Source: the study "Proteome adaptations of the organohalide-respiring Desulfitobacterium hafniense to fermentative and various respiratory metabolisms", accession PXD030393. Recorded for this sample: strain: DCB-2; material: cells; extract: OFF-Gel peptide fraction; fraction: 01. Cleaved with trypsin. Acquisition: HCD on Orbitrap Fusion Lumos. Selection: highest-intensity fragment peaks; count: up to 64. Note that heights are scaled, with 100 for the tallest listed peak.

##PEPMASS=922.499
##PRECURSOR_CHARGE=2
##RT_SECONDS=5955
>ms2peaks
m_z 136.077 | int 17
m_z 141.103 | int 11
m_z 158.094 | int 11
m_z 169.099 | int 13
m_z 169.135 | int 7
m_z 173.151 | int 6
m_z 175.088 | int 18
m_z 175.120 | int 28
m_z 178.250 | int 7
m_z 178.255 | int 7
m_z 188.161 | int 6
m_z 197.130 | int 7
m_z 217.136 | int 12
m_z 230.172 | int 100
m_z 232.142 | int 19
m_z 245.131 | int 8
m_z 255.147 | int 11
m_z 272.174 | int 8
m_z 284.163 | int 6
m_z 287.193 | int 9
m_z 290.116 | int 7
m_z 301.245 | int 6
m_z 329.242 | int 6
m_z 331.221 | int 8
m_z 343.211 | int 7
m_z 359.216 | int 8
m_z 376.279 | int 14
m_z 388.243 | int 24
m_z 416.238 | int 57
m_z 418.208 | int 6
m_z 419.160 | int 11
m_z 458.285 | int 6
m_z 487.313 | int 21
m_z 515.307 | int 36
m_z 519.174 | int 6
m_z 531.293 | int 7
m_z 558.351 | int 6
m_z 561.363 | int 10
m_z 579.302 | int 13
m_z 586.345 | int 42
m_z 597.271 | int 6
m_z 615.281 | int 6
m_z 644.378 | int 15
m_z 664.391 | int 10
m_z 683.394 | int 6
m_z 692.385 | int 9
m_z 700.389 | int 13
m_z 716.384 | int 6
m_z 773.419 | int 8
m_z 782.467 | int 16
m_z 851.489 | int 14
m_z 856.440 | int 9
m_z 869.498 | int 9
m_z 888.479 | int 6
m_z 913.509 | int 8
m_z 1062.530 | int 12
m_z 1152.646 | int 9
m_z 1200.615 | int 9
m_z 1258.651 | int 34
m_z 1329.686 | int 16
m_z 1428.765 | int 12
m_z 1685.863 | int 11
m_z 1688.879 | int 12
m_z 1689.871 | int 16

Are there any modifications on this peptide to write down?
Yes, modified as follows: a TMT 6/10/11-plex tag on the N-terminus and oxidation on W8.

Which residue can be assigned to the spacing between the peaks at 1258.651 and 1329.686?
The spacing comes out at 71.035. That corresponds to alanine (A), residue mass 71.037.

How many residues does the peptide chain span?
15 residues in total.

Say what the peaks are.
175.120 y1 +R | 232.142 y2 +G | 418.208 y4 +GE | 531.293 y5 +L | 644.378 y6 +L | 773.419 y7 +E | 1062.530 y9 +SW(ox) | 1258.651 y11 +PV | 1329.686 y12 +A | 1428.765 y13 +V | 287.193 b1 +(tmt)-G | 416.238 b2 +E | 515.307 b3 +V | 586.345 b4 +A | 683.394 b5 +P | 782.467 b6 +V | 869.498 b7 +S | 1200.615 b9 +W(ox)E | 158.094 y1-NH3 | 851.489 b7-H2O | 388.243 a2 | 487.313 a3 | 558.351 a4 | 141.103 internal AP-CO | 169.099 internal AP | 169.135 internal PV-CO | 197.130 internal PV | 284.163 internal PVS | 290.116 internal SW(ox) | 419.160 internal SW(ox)E | 615.281 internal PVSW(ox)E | 230.172 intact tag

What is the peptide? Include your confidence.
(tmt)-GEVAPVSW(ox)ELLGEGR
Conf.: very likely, 90%

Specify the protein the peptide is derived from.
Electron transfer flavoprotein alpha/beta-subunit (Dhaf_2775, B8FX80), residues 107 to 121.